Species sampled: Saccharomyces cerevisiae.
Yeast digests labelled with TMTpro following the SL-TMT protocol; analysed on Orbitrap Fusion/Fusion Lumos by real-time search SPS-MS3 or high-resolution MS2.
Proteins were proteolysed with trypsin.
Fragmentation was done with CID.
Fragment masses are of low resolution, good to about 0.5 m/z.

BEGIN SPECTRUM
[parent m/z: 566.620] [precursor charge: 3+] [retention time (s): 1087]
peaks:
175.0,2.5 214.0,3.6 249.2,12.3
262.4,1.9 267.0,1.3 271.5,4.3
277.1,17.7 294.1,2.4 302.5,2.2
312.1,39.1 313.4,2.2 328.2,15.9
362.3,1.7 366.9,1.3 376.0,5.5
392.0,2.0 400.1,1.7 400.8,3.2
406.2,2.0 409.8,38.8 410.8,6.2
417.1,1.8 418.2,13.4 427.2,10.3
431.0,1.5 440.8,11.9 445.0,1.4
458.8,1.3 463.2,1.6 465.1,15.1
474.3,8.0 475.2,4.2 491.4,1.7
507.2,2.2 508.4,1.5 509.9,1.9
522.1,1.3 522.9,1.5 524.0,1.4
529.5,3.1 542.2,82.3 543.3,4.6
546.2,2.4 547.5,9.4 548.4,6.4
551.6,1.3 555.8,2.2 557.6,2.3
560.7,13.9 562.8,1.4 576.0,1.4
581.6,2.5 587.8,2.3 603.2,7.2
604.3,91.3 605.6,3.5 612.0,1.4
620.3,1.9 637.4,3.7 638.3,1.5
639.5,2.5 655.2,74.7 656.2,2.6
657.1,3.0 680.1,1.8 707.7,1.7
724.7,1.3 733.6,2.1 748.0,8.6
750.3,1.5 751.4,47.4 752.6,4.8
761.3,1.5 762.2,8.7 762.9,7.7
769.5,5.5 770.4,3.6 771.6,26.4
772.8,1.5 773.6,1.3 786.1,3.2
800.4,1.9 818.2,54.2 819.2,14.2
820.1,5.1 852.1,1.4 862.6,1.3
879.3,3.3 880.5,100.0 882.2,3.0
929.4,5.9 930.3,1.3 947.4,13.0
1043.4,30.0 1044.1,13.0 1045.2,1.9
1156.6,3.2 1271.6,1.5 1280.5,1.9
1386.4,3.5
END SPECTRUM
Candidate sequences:
* [iTRAQ8plex]-IGEFEYIDDHR (confidence 0.99)
Modified residues: an iTRAQ 8-plex tag on the N-terminus
Formula: C69[13C]7H112N19[15N]O24
Monoisotopic mass: 1696.8364 Da
Share of listed intensity explained: 76%
Backbone bonds with an ion: 9 of 10
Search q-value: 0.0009
Residues the ladder does not order: G2-E3
Peak annotations: {"175.0": "y1", "271.5": "y4++", "294.1": "y2-H2O", "312.1": "y2", "328.2": "y5++", "409.8": "y6++", "418.2": "b1", "427.2": "y3", "440.8": "b5++", "465.1": "y7-H2O++", "474.3": "y7++", "542.2": "y4", "543.3": "y4 13C", "547.5": "y8++", "560.7": "parent-H2O+++", "603.2": "y9-H2O++", "604.3": "b3", "655.2": "y5", "656.2": "y5 13C", "751.4": "b4", "752.6": "b4 13C", "762.2": "b10++", "818.2": "y6", "819.2": "y6 13C", "880.5": "b5", "929.4": "y7-H2O", "930.3": "y7-H2O 13C", "947.4": "y7", "1043.4": "b6", "1156.6": "b7", "1271.6": "b8", "1280.5": "y10"}